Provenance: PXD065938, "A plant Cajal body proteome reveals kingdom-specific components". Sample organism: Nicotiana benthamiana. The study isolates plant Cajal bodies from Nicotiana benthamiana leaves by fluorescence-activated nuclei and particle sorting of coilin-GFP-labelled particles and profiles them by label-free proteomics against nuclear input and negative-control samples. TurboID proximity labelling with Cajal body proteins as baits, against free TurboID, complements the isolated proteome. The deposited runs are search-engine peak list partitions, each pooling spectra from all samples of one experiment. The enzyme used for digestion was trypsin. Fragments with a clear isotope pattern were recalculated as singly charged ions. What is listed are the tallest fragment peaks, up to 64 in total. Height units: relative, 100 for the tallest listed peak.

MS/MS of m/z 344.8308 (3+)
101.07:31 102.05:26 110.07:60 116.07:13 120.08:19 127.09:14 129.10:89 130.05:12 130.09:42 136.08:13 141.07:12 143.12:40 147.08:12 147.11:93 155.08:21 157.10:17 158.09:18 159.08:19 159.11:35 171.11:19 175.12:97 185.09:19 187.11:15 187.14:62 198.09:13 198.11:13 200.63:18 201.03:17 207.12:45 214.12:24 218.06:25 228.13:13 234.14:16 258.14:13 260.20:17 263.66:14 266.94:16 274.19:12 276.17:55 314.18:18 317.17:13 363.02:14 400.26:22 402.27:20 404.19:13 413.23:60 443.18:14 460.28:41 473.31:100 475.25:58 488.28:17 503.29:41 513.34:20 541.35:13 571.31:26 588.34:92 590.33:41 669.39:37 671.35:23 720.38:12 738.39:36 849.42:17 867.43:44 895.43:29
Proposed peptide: M[Oxidation]EETLHTR (0.99)
Modified residues: oxidation on M1
Monoisotopic mass: 1031.4706 Da
Precursor mass error: -0.0 ppm
Intensity explained: 26%
Backbone bonds with an ion: 5 of 7
Order not fixed by the main ion series: M1-E3
Peak labels: 175.12 -> y1; 413.23 -> y3; 110.07 -> imm(H); 276.17 -> y2; 207.12 -> y3 2+; 867.43 -> y7-H2O; 738.39 -> y6-H2O; 102.05 -> imm(E); 158.09 -> y1-NH3; 314.18 -> y5 2+; 443.18 -> b4-CH4SO; 263.66 -> y4 2+; 198.11 -> y3-H2O 2+